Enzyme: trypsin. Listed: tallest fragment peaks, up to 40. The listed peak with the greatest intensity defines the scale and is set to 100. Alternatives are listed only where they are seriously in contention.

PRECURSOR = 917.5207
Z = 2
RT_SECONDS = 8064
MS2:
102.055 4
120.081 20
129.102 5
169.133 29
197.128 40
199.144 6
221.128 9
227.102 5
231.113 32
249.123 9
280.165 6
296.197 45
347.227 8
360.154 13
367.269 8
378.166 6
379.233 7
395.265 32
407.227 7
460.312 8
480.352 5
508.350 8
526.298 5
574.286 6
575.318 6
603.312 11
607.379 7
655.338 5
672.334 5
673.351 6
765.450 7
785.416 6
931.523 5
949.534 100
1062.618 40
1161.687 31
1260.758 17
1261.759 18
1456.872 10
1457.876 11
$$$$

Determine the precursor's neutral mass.
A neutral mass of 1833.027 Da follows from (m/z − 1.00728) × 2.

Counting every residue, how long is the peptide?
Length: 17 residues.

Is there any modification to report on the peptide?
No, there is none to report.

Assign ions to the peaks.
347.227 = y3 +SLK | 460.312 = y4 +L | 607.379 = y5 +F | 765.450 = y7 +GT | 949.534 = y9 +PS | 1062.618 = y10 +L | 1161.687 = y11 +V | 1260.758 = y12 +V | 1456.872 = y14 +PV | 249.123 = b2 +FT | 378.166 = b3 +E | 574.286 = b5 +PV | 673.351 = b6 +V | 129.102 = y1-18 | 931.523 = y9-18 | 231.113 = b2-18 | 360.154 = b3-18 | 655.338 = b6-18 | 221.128 = a2 | 169.133 = int. PV-28 | 197.128 = int. PV | 199.144 = int. VV | 227.102 = int. EP | 296.197 = int. PVV | 395.265 = int. PVVV | 508.350 = int. PVVVL | 603.312 = int. PSGTFL | 102.055 = imm(E) | 120.081 = imm(F) | 1261.759 = y12 13C | 1457.876 = y14 13C

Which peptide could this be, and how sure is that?
FTEPVVVLPSGTFLSLK
Conf.: high, 99%
Alternative assignments: n/a

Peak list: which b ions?
b2, b3, b5 and b6.

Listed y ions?
y3, y4, y5, y7, y9, y10, y11, y12 and y14.

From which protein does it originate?
Syntaxin-binding protein 5-like (Stxbp5l, Q5DQR4), residues 876 to 892.

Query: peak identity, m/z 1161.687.
The m/z 1161.687 peak is y11, meaning the last 11 residues (VLPSGTFLSLK), charge 1+.